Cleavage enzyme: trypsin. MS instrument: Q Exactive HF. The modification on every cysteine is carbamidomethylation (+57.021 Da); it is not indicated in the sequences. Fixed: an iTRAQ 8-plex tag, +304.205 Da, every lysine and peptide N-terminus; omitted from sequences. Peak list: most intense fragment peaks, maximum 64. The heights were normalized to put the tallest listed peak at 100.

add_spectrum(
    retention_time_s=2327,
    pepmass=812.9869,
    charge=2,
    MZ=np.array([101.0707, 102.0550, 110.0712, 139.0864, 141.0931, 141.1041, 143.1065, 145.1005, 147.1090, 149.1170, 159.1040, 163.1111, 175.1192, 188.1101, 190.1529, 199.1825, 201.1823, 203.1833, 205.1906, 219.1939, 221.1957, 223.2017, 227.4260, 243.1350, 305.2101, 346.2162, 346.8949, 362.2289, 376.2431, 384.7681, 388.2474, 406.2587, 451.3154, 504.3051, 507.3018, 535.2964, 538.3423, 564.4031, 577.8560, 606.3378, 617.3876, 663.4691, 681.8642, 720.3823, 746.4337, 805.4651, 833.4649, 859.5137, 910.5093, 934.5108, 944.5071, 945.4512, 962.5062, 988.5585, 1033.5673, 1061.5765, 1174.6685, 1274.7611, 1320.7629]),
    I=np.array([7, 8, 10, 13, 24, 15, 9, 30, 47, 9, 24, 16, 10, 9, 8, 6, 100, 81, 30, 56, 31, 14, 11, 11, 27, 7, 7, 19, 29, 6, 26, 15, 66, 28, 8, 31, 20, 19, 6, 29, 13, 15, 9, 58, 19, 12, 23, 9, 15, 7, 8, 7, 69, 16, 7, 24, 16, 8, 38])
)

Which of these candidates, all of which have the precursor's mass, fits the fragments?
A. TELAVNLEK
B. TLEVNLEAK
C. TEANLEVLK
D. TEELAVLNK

Option C. The b and y ions that match come to 4 for A, 3 for B, 11 for C and 4 for D.

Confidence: 0.99
Peak assignments: 102.0550 = imm E | 305.2101 = tag ion | 388.2474 = y4-17(2+) | 406.2587 = b1 | 451.3154 = y1 | 507.3018 = a2 | 535.2964 = b2 | 564.4031 = y2 | 606.3378 = b3 | 663.4691 = y3 | 720.3823 = b4 | 805.4651 = a5 | 833.4649 = b5 | 934.5108 = a6 | 962.5062 = b6 | 1061.5765 = b7 | 1174.6685 = b8